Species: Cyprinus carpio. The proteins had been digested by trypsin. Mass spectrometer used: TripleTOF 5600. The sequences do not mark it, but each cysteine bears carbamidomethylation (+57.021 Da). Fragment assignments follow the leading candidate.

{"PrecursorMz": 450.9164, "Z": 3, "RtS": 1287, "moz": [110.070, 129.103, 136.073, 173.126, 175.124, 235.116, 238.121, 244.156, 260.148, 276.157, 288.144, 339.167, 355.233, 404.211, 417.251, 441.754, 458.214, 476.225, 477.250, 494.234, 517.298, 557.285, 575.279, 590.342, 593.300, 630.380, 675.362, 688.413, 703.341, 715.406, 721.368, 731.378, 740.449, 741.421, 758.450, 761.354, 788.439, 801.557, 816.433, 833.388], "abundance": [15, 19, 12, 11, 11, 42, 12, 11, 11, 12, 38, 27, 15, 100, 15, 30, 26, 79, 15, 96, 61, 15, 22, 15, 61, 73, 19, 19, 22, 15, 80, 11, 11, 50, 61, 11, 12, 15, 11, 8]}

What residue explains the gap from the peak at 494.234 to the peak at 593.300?
The spacing of 99.066 matches valine (V), whose residue mass is 99.068.

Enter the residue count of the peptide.
13 amino acid residues.

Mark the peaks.
404.211 → y4
494.234 → b5
721.368 → b7
476.225 → b5-H2O
630.380 → y6
593.300 → b6
517.298 → y5
758.450 → y7
741.421 → y7-NH3
235.116 → b2
288.144 → b3-H2O
703.341 → b7-H2O
129.103 → y1-H2O
110.070 → imm(H)
355.233 → int. QIL
276.157 → y2
816.433 → b8-H2O

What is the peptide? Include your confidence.
1) HPASTVQILGAEK | 99%

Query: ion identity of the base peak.
That peak, m/z 404.211, is y4: the last 4 residues (GAEK), charge 1+.

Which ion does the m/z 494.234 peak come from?
At m/z 494.234 the ion is b5, which denotes the first 5 residues (HPAST), charge 1+.